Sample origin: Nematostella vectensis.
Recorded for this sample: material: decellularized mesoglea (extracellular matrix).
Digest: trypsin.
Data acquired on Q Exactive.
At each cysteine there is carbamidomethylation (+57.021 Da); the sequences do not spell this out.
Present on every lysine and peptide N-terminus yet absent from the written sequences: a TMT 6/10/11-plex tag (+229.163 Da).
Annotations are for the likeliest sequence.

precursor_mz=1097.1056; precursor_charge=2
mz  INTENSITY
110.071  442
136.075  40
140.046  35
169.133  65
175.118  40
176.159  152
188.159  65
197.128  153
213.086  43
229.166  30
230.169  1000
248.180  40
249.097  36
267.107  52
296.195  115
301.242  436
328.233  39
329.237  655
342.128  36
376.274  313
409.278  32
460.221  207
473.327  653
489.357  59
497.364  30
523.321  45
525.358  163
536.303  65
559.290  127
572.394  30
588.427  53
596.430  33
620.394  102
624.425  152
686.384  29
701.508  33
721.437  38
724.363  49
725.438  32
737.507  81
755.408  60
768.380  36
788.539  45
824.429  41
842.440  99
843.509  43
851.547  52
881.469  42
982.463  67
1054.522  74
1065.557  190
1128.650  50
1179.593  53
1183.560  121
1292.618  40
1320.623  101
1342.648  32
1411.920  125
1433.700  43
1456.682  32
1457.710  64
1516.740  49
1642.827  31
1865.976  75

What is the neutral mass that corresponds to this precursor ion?
2192.197 Da, from (m/z − 1.00728) × 2.

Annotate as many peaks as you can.
| m/z | ion |
|---|---|
| 376.274 | y1 +K |
| 473.327 | y2 +P |
| 620.394 | y3 +F |
| 721.437 | y4 +T |
| 881.469 | y5 +C |
| 1065.557 | y7 +PS |
| 1179.593 | y8 +N |
| 1342.648 | y9 +Y |
| 1456.682 | y10 +N |
| 329.237 | b1 +V |
| 525.358 | b3 +PV |
| 624.425 | b4 +V |
| 737.507 | b5 +I |
| 851.547 | b6 +N |
| 1128.650 | b8 +YN |
| 301.242 | a1 |
| 497.364 | a3 |
| 596.430 | a4 |
| 169.133 | int PV-CO |
| 197.128 | int PV |
| 296.195 | int PVV |
| 409.278 | int PVVI |
| 523.321 | int PVVIN |
| 686.384 | int PVVINY |
| 136.075 | Imm-Y |
| 230.169 | cleaved tag |

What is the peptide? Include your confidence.
VPVVINYNPSCTFPK, firm, 99%

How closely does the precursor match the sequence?
By calculation the m/z is 1097.1107, which means an error of -4.7 ppm.

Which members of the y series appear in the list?
y1, y2, y3, y4, y5, y7, y8, y9 and y10.

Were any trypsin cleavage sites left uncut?
No, none.